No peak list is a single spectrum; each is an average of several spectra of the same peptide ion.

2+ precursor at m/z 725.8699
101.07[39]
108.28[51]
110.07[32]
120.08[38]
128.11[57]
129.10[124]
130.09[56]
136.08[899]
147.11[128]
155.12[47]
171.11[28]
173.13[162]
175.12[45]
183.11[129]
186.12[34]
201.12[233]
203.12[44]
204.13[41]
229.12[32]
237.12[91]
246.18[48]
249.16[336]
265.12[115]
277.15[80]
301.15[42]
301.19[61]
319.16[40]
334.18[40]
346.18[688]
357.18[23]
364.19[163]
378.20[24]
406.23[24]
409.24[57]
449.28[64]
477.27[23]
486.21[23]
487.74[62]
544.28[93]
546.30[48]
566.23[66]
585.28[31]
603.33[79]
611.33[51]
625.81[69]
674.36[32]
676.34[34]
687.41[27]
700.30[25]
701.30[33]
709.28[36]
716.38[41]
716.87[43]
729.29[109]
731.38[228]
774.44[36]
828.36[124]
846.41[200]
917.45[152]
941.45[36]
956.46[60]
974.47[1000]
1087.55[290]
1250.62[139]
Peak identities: 147.11 -> y1 +K | 246.18 -> y2 +V | 409.24 -> y3 +Y | 546.30 -> y4 +H | 603.33 -> y5 +G | 674.36 -> y6 +A | 731.38 -> y7 +G | 846.41 -> y8 +D | 917.45 -> y9 +A | 974.47 -> y10 +G | 487.74 -> y10²⁺ | 1087.55 -> y11 +I | 544.28 -> y11²⁺ | 1250.62 -> y12 +Y | 625.81 -> y12²⁺ | 676.34 -> y13²⁺ +T | 201.12 -> b2 +VT | 364.19 -> b3 +Y | 477.27 -> b4 +I | 129.10 -> y1-H2O | 130.09 -> y1-NH3 | 956.46 -> y10-H2O | 183.11 -> b2-H2O | 346.18 -> b3-H2O | 173.13 -> a2 | 449.28 -> a4 | 171.11 -> int. IG | 237.12 -> int. TY-CO | 249.16 -> int. YI-CO | 265.12 -> int. TY | 277.15 -> int. YI | 334.18 -> int. YIG | 357.18 -> int. IGAD | 378.20 -> int. TYI | 110.07 -> imm. H | 136.08 -> imm. Y
Matches: {"VTYIGADGAGHYVK": "99%"}
Mods: none
Calculated mass: 1449.7252 Da
Share of listed intensity explained: 83%
Taxon: Escherichia coli

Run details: Sample origin: Escherichia coli. Fragmentation method: HCD.